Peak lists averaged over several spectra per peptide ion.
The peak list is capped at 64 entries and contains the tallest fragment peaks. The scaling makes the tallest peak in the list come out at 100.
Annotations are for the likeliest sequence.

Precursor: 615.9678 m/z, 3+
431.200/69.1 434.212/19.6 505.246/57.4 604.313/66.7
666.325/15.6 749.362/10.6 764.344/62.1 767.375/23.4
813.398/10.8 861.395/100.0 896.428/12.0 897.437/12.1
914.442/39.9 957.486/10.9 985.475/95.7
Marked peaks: 434.212 y3 | 505.246 y4 | 604.313 y5 | 764.344 y6 | 861.395 y7 | 431.200 y7++ | 666.325 b6 | 767.375 b7 | 914.442 b8 | 985.475 b9 | 749.362 b7-H2O | 896.428 b8-H2O | 957.486 a9 | 897.437 b8-H2O 13C
Matches:
* ATGIHWTFAPC(cam)VAVC(cam)R, probability 0.99
Calculated monoisotopic mass: 1844.8814 Da | Explained intensity: 98% | Backbone bonds with an ion: 8 of 15 | Order taken from the database: A1-W6, V14-R16

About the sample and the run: Source organism: Zea mays. Which fragmentation method? CID.